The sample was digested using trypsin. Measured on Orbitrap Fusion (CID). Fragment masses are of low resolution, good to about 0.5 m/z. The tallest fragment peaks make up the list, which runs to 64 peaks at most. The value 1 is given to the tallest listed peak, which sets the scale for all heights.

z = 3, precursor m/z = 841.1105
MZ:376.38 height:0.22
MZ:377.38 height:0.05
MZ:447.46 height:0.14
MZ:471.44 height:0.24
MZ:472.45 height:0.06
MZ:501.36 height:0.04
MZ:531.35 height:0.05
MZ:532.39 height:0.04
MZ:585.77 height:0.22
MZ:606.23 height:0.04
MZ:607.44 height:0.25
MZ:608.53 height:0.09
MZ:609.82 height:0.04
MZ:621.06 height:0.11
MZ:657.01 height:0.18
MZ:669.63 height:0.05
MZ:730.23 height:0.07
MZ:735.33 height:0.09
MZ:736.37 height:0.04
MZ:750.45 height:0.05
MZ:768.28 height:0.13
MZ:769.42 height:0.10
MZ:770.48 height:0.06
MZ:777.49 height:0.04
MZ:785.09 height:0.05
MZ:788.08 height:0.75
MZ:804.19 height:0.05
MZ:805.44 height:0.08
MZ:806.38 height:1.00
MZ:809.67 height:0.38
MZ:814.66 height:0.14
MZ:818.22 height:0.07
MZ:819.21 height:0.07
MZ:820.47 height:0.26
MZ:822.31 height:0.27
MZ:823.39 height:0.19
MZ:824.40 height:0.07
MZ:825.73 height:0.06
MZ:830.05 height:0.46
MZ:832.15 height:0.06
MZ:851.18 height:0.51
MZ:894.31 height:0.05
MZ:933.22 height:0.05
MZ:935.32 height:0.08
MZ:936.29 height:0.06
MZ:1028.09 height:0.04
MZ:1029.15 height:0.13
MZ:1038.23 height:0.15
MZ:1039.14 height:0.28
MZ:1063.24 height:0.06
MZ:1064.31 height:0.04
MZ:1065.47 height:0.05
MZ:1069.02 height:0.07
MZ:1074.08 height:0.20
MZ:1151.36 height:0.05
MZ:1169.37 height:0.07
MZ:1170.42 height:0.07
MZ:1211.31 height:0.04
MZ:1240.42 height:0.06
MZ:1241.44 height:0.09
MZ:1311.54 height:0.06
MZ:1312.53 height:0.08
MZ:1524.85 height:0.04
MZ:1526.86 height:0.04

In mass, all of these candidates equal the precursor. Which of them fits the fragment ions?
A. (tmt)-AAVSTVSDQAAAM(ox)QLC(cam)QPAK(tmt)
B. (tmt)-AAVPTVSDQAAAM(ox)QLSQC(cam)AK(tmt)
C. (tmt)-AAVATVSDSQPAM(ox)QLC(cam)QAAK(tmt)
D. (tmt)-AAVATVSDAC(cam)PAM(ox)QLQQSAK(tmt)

It's B: (tmt)-AAVPTVSDQAAAM(ox)QLSQC(cam)AK(tmt). Compare the matched b and y ions: 5 for A, 15 for B, 4 for C and 3 for D.

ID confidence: 0.99
Labelled peaks: 376.38 -> y1; 377.38 -> y1 iso1; 447.46 -> y2; 471.44 -> b3; 472.45 -> b3 iso1; 585.77 -> b10++; 607.44 -> y3; 608.53 -> y3 iso1; 621.06 -> b11++; 669.63 -> b5; 730.23 -> b13++; 735.33 -> y4; 736.37 -> y4 iso1; 768.28 -> y12-NH3++ or b6; 785.09 -> b14-H2O++; 805.44 -> y5-NH3; 822.31 -> y5; 894.31 -> b16++; 1029.15 -> b18-H2O++; 1038.23 -> b18++